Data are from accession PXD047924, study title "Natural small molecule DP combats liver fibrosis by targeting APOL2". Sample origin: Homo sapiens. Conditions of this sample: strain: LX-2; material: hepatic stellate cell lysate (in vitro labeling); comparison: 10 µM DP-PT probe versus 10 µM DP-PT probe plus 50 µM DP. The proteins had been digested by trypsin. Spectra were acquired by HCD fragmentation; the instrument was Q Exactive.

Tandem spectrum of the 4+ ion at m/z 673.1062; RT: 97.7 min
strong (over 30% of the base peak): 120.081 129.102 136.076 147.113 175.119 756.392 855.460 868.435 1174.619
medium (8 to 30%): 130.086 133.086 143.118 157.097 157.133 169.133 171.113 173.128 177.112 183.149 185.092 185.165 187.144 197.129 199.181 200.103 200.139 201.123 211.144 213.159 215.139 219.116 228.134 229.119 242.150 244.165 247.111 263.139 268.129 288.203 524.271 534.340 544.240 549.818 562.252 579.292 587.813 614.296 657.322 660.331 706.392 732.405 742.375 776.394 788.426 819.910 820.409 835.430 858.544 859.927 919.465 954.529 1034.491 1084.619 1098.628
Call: LPPGEYVVVPSTFEPNKEGDFVLR
Probability: 0.90
Modified residues: none
Molecular formula: C125H189N29O37
Matched intensity: 59%
Cleavages seen: 13 of 23
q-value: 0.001
Protein's organism: Homo sapiens
Observed mass: 2688.396 Da
Stretches of unproven order: L1-P2, P3-Y6, T12-E14, P15-K17, G19-D20, F21-V22
Explained peaks: 120.081 = immonium F; 136.076 = immonium Y; 157.097 = internal PS-CO; 169.133 = internal VP-CO; 175.119 = y1+; 183.149 = a2+; 185.092 = internal PS; 185.165 = internal VL-CO; 197.129 = internal VP; 211.144 = b2+; 213.159 = internal VL; 263.139 = internal YV; 288.203 = y2+; 534.340 = y4+; 544.240 = internal PPGEY; 562.252 = internal PSTFE; 579.292 = y15+++; 587.813 = y10++; 657.322 = b6+; 706.392 = y6+; 756.392 = b7+; 776.394 = y13++; 819.910 = y14++; 820.409 = y14++ isotope; 835.430 = y7+; 855.460 = b8+; 859.927 = y15-NH3++; 868.435 = y15++; 919.465 = b17-NH3++; 954.529 = b9+; 1174.619 = y10+